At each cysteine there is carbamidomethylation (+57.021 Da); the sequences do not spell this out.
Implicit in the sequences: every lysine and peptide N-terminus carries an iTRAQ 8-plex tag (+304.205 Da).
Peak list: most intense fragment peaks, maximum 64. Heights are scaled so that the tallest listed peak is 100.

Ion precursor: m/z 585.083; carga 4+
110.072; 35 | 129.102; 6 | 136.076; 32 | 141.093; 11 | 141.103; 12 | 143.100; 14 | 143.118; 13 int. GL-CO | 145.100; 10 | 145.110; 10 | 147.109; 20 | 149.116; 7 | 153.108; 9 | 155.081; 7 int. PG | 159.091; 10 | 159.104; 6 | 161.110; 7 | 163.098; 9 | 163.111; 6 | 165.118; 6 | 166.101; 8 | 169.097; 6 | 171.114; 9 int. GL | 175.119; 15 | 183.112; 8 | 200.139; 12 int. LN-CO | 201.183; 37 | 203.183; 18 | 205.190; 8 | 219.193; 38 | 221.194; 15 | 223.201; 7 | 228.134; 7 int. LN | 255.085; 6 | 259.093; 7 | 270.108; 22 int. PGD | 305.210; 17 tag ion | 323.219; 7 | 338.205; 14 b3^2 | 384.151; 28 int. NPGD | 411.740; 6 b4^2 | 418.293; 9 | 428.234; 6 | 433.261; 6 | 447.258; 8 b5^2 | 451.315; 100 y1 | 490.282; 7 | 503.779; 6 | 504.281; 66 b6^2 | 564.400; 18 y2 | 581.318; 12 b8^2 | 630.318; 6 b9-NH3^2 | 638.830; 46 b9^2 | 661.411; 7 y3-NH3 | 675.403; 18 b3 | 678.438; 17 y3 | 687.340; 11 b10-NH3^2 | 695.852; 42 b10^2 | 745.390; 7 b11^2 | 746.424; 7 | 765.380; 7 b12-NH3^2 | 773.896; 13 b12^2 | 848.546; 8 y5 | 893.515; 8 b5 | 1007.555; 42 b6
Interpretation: RVDFANPGDNVGLNIK
Chance of being right: 99%
PTMs: only the fixed ones
Elemental formula: C89[13C]14H169N29[15N]2O30
Calculated monoisotopic mass: 2336.3062 Da
Share of listed intensity explained: 57%
Backbone bonds with an ion: 12 of 15
Stretches of unproven order: R1-D3, P7-G8

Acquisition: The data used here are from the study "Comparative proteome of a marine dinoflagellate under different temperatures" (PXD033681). Sample organism: Prorocentrum donghaiense. Trizol protein extraction, reduction/alkylation, trypsin digestion, C18 desalting, iTRAQ 8-plex labelling, high-pH reversed-phase fractionation, nano-LC-MS/MS on a Q Exactive. Proteins were proteolysed with trypsin. Acquisition details: instrument Q Exactive, fragmentation HCD.